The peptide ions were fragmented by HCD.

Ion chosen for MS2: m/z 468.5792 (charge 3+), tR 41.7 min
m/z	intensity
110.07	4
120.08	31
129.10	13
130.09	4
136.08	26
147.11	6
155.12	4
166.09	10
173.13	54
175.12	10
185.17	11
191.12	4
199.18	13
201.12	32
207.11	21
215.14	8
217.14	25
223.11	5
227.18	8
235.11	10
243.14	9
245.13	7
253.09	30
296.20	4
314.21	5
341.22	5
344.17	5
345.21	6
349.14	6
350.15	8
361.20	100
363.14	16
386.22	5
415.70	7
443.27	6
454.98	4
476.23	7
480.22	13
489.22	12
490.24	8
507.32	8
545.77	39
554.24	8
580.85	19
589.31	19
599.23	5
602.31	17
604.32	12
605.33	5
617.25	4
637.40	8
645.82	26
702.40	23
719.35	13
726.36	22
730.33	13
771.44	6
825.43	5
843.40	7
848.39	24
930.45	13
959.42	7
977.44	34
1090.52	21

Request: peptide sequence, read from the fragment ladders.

In neutral form, the 3+ precursor at m/z 468.5792 has a mass of 1402.716 Da.

y ladder as read from the C-terminus, with water plus a proton (19.018) as the base:
y1 175.12: +156.10 = R
y2 361.20: +186.08 = W
y3 476.23: +115.03 = D
y4 604.32: +128.09 = K
y5 719.35: +115.03 = D
y6 848.39: +129.04 = E
y7 977.44: +129.05 = E
y8 1090.52: +113.08 = L/I
From the end of the y ladder to the whole peptide (MH+): 313.20 = residues left unassigned

Beginning at a proton (1.007), read the b ions from the N-terminus:
b2 201.12: +200.11 = a mass that would fit L/I + S, or T + V
b3 314.21: +113.09 = L/I

Together the steps give {200.11}LLEEDKDWR, with each open stretch written as its mass. Each L may be isoleucine.

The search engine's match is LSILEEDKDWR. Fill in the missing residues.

200.11 = LS (calculated 200.116)
Total: 1402.709 Da calculated, 1402.716 Da from the precursor.

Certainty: confident
Peak assignments:
| m/z | ion |
|---|---|
| 361.20 | y2 |
| 173.13 | a2 |
| 545.77 | y8^2 |
| 977.44 | y7 |
| 201.12 | b2 |
| 645.82 | y10^2 |
| 848.39 | y6 |
| 1090.52 | y8 |
| 602.31 | y9^2 |
| 199.18 | internal IL-CO |
| 480.22 | y7-H2O^2 |
| 719.35 | y5 |
| 604.32 | y4 |
| 489.22 | y7^2 |
| 175.12 | y1 |
| 243.14 | internal LE |
| 215.14 | internal LE-CO |
| 227.18 | internal IL |
| 959.42 | y7-H2O |
| 476.23 | y3 |
| 415.70 | y6-H2O^2 |
| 314.21 | b3 |
| 344.17 | y2-NH3 |
| 296.20 | b3-H2O |